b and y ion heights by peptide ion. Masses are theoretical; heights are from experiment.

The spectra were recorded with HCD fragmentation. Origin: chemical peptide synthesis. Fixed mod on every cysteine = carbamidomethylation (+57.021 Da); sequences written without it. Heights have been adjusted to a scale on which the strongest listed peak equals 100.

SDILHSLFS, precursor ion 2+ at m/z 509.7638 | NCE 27
[
106.050=75 [y1]
203.066=23 [b2]
253.118=89 [y2]
316.150=12 [b3]
383.708=11 [b7++]
408.734=9 [y7++]
457.243=11 [b8++]
566.293=17 [b5]
590.293=9 [y5]
653.325=36 [b6]
703.377=21 [y6]
766.409=100 [b7]
816.461=20 [y7]
913.478=60 [b8]
931.488=4 [y8]
]

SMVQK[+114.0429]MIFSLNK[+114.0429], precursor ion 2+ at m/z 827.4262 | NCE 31
[
219.080=63 [b2]
261.156=89 [y1]
318.148=20 [b3]
375.199=100 [y2]
446.207=9 [b4]
488.283=25 [y3]
575.315=56 [y4]
668.856=4 [y9++]
688.345=16 [b5]
718.390=12 [y10++]
722.383=49 [y5]
819.385=22 [b6]
835.467=20 [y6]
932.469=20 [b7]
966.508=26 [y7]
1079.538=17 [b8]
1166.570=10 [b9]
1208.646=24 [y8]
1279.654=6 [b10]
1336.704=10 [y9]
1393.697=6 [b11]
]

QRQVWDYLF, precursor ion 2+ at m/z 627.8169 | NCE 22
[
166.086=36 [y1]
279.170=35 [y2]
285.167=2 [b2]
407.204=11 [b6++]
442.234=5 [y3]
488.735=74 [b7++]
512.294=13 [b4]
545.277=63 [b8++]
698.373=15 [b5]
743.340=5 [y5]
813.400=34 [b6]
976.464=100 [b7]
1089.548=33 [b8]
]

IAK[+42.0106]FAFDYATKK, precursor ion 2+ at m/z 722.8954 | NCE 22
[
147.113=7 [y1]
185.128=6 [b2]
275.208=5 [y2]
355.234=55 [b3]
376.255=6 [y3]
447.293=5 [y4]
502.302=13 [b4]
573.340=10 [b5]
610.356=25 [y5]
630.835=100 [y10++]
666.353=51 [y11++]
720.408=6 [b6]
725.383=8 [y6]
835.435=18 [b7]
872.451=25 [y7]
943.488=43 [y8]
1069.535=2 [b9]
1090.557=67 [y9]
1170.583=2 [b10]
1260.662=12 [y10]
1298.678=2 [b11]
]

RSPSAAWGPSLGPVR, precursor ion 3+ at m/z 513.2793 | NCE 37
[
175.119=19 [y1]
186.124=17 [y3++]
244.140=2 [b2]
363.219=19 [y7++]
371.240=16 [y3]
378.693=2 [b7++]
407.204=4 [b8++]
428.262=70 [y4]
499.262=38 [b5]
541.346=35 [y5]
570.299=100 [b6]
628.378=56 [y6]
725.430=78 [y7]
756.379=23 [b7]
782.452=62 [y8]
813.400=36 [b8]
968.531=7 [y9]
997.485=2 [b10]
]

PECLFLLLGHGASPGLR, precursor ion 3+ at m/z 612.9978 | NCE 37
[
175.119=15 [y1]
227.103=35 [b2]
387.133=34 [b3]
397.717=27 [y8++]
426.228=14 [y9++]
442.277=18 [y4]
482.770=13 [y10++]
500.217=10 [b4]
529.309=14 [y5]
539.312=9 [y11++]
595.854=7 [y12++]
600.346=20 [y6]
647.286=12 [b5]
657.368=96 [y7]
669.388=12 [y13++]
725.930=2 [y14++]
760.370=11 [b6]
794.427=32 [y8]
805.945=2 [y15++]
851.448=100 [y9]
870.467=5 [y16++]
873.454=3 [b7]
964.532=58 [y10]
1077.616=33 [y11]
1190.700=20 [y12]
1337.769=10 [y13]
]

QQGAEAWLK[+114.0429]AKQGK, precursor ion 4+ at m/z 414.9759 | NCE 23
[
147.113=2 [y1]
204.134=2 [y2]
257.124=3 [b2]
266.166=3 [y5++]
296.187=3 [y7+++]
314.146=2 [b3]
332.193=2 [y3]
358.214=14 [y8+++]
381.893=7 [y9+++]
385.183=13 [b4]
387.235=29 [y6++]
443.777=100 [y7++]
460.288=1 [y4]
467.593=2 [y12+++]
504.264=1 [b13+++]
514.226=22 [b5]
531.325=6 [y5]
536.817=68 [y8++]
572.335=32 [y9++]
585.263=15 [b6]
636.857=8 [y10++]
700.886=2 [y12++]
771.342=3 [b7]
773.463=4 [y6]
886.547=1 [y7]
]

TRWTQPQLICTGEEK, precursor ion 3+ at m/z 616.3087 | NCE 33
[
147.113=10 [y1]
203.103=2 [y3++]
276.155=10 [y2]
337.174=4 [b5++]
362.153=2 [y6++]
385.701=6 [b6++]
405.198=3 [y3]
418.695=3 [y7++]
444.235=4 [b3]
449.730=7 [b7++]
462.219=12 [y4]
506.272=8 [b8++]
545.283=16 [b4]
563.267=22 [y5]
587.792=15 [y10++]
642.830=1 [b10++]
673.342=100 [b5]
723.298=56 [y6]
770.394=2 [b6]
836.382=45 [y7]
898.453=25 [b7]
949.466=35 [y8]
1011.537=12 [b8]
1077.525=4 [y9]
1174.577=9 [y10]
]

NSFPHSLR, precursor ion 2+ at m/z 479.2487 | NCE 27
[
175.119=2 [y1]
202.082=17 [b2]
256.651=8 [y4++]
305.177=26 [y5++]
349.151=17 [b3]
375.235=6 [y3]
378.711=16 [y6++]
422.227=7 [y7++]
512.294=8 [y4]
609.347=100 [y5]
756.415=15 [y6]
843.447=3 [y7]
]

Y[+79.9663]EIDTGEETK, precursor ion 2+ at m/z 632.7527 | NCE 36
[
147.113=13 [y1]
248.160=39 [y2]
373.080=100 [b2]
377.203=18 [y3]
486.164=4 [b3]
506.246=8 [y4]
563.267=39 [y5]
664.315=71 [y6]
779.342=90 [y7]
892.426=56 [y8]
1021.468=6 [y9]
]